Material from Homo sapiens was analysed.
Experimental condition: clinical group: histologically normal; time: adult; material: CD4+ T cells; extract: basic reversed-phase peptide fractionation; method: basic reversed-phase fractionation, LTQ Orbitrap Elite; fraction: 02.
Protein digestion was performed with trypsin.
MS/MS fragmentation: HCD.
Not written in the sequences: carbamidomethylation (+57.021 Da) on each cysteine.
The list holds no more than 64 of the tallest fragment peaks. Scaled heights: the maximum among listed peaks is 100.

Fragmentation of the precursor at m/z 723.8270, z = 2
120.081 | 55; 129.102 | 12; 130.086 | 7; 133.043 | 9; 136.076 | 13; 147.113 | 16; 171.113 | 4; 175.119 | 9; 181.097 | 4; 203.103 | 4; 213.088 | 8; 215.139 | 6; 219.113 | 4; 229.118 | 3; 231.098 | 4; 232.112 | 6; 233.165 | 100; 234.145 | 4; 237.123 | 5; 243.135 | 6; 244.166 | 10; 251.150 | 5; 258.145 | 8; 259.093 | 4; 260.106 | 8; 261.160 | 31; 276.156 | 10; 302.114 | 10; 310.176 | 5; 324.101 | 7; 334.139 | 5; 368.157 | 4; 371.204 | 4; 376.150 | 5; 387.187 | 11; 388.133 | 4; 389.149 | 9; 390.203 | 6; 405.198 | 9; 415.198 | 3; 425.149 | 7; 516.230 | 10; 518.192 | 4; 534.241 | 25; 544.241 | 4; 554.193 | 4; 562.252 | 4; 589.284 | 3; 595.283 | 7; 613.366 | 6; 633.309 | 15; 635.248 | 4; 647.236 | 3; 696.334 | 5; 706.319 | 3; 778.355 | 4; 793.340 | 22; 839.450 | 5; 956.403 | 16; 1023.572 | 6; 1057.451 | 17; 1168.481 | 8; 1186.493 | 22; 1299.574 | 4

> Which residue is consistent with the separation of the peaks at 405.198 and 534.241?
It works out to 129.043, which fits glutamate (E) (residue mass 129.043).

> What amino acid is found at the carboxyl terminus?
Lysine, written K.

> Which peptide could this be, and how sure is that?
FLETYCVEEEK
Probability correct: 0.99

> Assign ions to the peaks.
120.08 F immonium, 129.10 y1-H2O+, 130.09 y1-NH3+, 133.04 C(cam) immonium, 136.08 Y immonium, 147.11 y1+, 203.10 internal ET-CO, 213.09 internal ET-H2O, 215.14 internal LE-CO, 229.12 internal VE, 231.10 internal ET, 232.11 internal CV-CO, 233.17 a2+, 243.14 internal LE, 258.15 y2-H2O+, 259.09 internal EE, 260.11 internal CV, 261.16 b2+, 276.16 y2+, 324.10 internal YC, 387.19 y3-H2O+, 388.13 internal EEE, 389.15 internal CVE, 390.20 b3+, 405.20 y3+, 425.15 internal TYC, 516.23 y4-H2O+, 518.19 internal CVEE, 534.24 y4+, 554.19 internal ETYC, 633.31 y5+, 793.34 y6+, 956.40 y7+, 1057.45 y8+, 1168.48 y9-H2O+, 1186.49 y9+, 1299.57 y10+

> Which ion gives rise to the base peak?
m/z 233.165 is labelled a2+, which refers to the first 2 residues (FL), charge 1+, minus CO.

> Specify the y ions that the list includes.
y1, y2, y3, y4, y5, y6, y7, y8, y9 and y10.

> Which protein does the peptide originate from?
Regulator of nonsense transcripts 3A (UPF3A, Q9H1J1), residues 180 to 190.